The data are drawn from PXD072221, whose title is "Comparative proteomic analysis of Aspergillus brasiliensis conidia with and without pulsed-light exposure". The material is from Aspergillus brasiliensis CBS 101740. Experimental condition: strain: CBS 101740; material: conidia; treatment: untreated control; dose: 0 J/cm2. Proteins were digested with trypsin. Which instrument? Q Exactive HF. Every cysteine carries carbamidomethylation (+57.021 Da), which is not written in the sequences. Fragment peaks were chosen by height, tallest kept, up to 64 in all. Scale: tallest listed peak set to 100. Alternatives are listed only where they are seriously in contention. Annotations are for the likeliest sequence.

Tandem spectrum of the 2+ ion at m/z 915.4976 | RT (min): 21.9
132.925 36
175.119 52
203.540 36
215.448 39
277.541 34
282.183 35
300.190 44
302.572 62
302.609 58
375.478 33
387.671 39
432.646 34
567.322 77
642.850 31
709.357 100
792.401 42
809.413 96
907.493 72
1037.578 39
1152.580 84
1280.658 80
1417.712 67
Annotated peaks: y1 (175.119); b3-H2O (282.183); b3 (300.190); y4 (567.322); y11²⁺ (709.357); y13²⁺ (809.413); y8 (1037.578); y9 (1152.580); y10 (1280.658); y11 (1417.712)
Interpretation: VISIHQDKLNDYTKR (prob. 99%)
Chemical formula: C80H132N24O25
Calculated monoisotopic mass: 1828.9795 Da
Mass error: +0.6 ppm
Explained intensity: 57%
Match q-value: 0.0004
Source protein: Nephrocystin 3-like N-terminal domain-containing protein (ASPBRDRAFT_211648, A0A1L9U3L0)